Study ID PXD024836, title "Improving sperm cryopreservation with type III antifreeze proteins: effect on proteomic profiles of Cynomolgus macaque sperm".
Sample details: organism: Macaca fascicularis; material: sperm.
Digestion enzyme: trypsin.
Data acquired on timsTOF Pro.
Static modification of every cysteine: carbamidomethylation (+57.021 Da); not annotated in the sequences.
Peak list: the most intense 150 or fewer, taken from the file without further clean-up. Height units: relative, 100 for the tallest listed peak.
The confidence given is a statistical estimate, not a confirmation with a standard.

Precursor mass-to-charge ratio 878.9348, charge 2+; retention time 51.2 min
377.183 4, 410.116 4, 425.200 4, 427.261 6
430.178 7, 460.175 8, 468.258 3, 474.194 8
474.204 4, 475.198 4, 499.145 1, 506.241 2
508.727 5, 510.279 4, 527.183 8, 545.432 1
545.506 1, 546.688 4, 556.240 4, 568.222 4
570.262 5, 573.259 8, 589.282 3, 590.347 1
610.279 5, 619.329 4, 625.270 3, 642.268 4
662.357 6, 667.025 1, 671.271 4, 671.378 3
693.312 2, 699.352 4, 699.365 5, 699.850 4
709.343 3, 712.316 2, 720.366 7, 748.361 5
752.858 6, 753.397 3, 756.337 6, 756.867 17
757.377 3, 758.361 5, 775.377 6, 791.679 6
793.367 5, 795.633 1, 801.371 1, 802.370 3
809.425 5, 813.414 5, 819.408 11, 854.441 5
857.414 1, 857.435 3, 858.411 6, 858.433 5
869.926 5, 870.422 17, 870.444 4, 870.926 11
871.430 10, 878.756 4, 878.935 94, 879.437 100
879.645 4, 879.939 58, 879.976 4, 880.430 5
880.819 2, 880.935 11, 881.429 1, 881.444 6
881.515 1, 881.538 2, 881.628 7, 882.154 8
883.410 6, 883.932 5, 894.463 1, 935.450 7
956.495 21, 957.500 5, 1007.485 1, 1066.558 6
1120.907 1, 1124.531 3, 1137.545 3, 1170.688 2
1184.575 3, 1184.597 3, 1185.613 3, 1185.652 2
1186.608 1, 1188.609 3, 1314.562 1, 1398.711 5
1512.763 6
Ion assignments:
y4+	506.24
y5+	619.33
y6+	720.37
y7+	857.44
y8+	956.50
y10+	1184.60
y12++	699.37
y13+	1512.76
y13++	756.87
y14++	813.41
b4+	474.20
b5+	573.26
b7+	801.37
y13-NH3++	748.36
b5-NH3+	556.24
b6-NH3+	671.27
b8-NH3+	883.41
parent-H2O++	869.93
parent-NH3++	870.42
parent++	878.94
parent-NH3++ isotope	870.93
parent-NH3++ 2nd isotope	871.43
parent++ isotope	879.44
parent++ 2nd isotope	879.94
y8+ isotope	957.50
Peptide call: MLDNVDLVHTLEETK (firm, 99%)
PTMs: none
Monoisotopic mass: 1755.8713 Da
Explained intensity: 57%
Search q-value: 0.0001
Measured neutral mass: 1755.855 Da